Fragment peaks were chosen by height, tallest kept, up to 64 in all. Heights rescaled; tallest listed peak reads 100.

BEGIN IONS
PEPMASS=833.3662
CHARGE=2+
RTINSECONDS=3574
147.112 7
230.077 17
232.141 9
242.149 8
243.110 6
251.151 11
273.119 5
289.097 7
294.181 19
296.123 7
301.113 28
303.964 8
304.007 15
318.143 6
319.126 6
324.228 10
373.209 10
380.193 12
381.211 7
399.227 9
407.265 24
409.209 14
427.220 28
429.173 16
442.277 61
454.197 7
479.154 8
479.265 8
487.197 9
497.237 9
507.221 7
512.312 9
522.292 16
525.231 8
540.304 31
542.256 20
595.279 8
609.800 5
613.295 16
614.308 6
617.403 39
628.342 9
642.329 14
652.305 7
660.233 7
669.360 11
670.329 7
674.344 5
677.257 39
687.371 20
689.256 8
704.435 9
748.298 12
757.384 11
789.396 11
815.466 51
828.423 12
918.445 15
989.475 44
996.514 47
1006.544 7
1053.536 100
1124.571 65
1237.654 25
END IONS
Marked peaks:
319.126,y3 +QGD
479.154,y4 +C[Carbamidomethyl]
677.257,y6 +PT
748.298,y7 +A
251.151,b2 +LH
380.193,b3 +E
479.265,b4 +V
642.329,b5 +Y
789.396,b6 +F
918.445,b7 +E
989.475,b8 +A
301.113,y3-H2O
660.233,y6-NH3
Match: LHEVYFEAPTC[Carbamidomethyl]QGD - 99%
Mods: carbamidomethylation on C11; Error: +2.3 ppm; Explained intensity: 20%; Bond coverage: 9 of 13; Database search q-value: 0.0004; Protein: Synaptophysin (SYP, P20488); Position in protein: 77-90; Species: Bos taurus; Precursor neutral mass: 1664.718 Da

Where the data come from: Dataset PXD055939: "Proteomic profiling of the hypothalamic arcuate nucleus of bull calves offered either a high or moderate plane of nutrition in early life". Species: Bos taurus. Recorded for this sample: material: hypothalamic arcuate nucleus. Digestion was done with trypsin. Fragmentation: HCD; instrument: Q Exactive HF.